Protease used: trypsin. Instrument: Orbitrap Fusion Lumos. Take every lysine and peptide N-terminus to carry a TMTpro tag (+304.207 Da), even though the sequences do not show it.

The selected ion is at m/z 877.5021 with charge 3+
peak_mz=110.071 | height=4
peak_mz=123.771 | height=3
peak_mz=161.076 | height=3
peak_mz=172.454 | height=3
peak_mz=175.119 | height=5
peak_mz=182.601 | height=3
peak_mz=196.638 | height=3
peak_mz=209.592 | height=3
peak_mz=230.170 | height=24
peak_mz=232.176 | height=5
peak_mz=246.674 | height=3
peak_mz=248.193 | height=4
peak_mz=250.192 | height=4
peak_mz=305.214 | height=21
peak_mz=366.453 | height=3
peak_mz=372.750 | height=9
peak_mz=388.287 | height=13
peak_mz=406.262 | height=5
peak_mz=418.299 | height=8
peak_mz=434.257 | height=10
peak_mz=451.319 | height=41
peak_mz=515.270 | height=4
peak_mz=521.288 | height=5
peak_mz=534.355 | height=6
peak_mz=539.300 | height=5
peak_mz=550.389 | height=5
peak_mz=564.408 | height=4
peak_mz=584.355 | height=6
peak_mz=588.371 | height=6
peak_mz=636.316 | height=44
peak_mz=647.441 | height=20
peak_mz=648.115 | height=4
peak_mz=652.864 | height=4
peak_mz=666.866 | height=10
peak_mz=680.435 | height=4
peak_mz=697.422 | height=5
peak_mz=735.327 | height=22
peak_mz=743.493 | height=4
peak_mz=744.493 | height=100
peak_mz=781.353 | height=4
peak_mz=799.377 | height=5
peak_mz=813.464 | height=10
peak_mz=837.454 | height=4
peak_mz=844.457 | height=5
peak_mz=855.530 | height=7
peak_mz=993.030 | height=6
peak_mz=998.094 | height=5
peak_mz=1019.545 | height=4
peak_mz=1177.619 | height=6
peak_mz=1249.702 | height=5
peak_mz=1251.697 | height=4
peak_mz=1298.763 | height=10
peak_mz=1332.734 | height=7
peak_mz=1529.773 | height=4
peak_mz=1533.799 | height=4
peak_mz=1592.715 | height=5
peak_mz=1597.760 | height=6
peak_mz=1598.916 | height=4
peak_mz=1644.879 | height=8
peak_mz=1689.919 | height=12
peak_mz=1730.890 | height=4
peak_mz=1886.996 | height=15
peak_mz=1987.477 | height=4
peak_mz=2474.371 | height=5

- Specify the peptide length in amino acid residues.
  Length: 16 residues.

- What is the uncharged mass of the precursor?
  2629.484 Da, where the mass equals 3 times (m/z − 1.00728).

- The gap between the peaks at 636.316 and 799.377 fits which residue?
  The distance between the peaks is 163.061, which fits the residue mass of tyrosine (Y), 163.063.

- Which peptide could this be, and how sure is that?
  ESN(deam)YTKPGGTLEPPVK
Confidence in the match: 99%

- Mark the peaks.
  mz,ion
305.214,cleaved tag
372.750,y4 2+
406.262,a1
434.257,b1
451.319,y1
521.288,b2
534.355,int TK
550.389,y2
636.316,b3
647.441,y3
666.866,b6 2+
697.422,int YTK
744.493,y4
799.377,b4
855.530,y5-H2O
998.094,y13 2+
1298.763,y10
1332.734,b6
1644.879,b10
1886.996,b12

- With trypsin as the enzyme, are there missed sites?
  Zero.

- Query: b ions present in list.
  b1, b2, b3, b4, b6, b10 and b12.